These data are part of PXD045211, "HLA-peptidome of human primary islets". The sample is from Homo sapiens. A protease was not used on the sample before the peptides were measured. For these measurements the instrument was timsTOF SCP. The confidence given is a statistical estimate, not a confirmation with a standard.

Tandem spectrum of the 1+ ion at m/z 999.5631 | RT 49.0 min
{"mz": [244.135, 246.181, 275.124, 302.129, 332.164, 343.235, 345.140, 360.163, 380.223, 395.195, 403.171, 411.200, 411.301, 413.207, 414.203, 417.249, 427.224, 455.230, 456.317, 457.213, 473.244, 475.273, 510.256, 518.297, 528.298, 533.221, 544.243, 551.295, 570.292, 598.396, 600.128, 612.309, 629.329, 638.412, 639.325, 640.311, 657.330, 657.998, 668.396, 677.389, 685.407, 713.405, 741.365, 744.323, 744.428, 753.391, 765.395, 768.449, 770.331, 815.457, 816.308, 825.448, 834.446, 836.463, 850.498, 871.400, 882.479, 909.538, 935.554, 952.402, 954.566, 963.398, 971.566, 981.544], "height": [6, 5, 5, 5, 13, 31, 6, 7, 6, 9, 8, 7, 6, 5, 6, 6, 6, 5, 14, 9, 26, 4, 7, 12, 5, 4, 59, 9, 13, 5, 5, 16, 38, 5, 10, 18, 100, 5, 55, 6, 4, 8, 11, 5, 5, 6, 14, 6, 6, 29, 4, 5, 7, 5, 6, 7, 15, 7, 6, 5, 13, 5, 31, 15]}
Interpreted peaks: y2 +KV 246.18; y3 +P 343.24; y4 +I 456.32; y6 +PD 668.40; y7 +F 815.46; b3 +SPF 332.16; b5 +PD 544.24; b6 +I 657.33; b8 +PK 882.48; b4-H2O 411.20; b6-H2O 639.33; a6 629.33; parent-H2O 981.54; int. PFPD 457.21; int. FPDI 473.24; int. PFPDI 570.29
Potential peptides:
  SPFPDIPKV (very strong)
Modifications: none
Formula: C48H74N10O13
Monoisotopic mass: 998.5437 Da
Error: +12.1 ppm
Explained intensity: 55%
Bonds covered: 6 of 8
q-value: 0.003
From protein: Protein mono-ADP-ribosyltransferase PARP4 (PARP4, Q9UKK3)
Location: 1186-1194
Taxon: Homo sapiens
Precursor neutral mass: 998.556 Da
Order taken from the database: S1-P2, P4-D5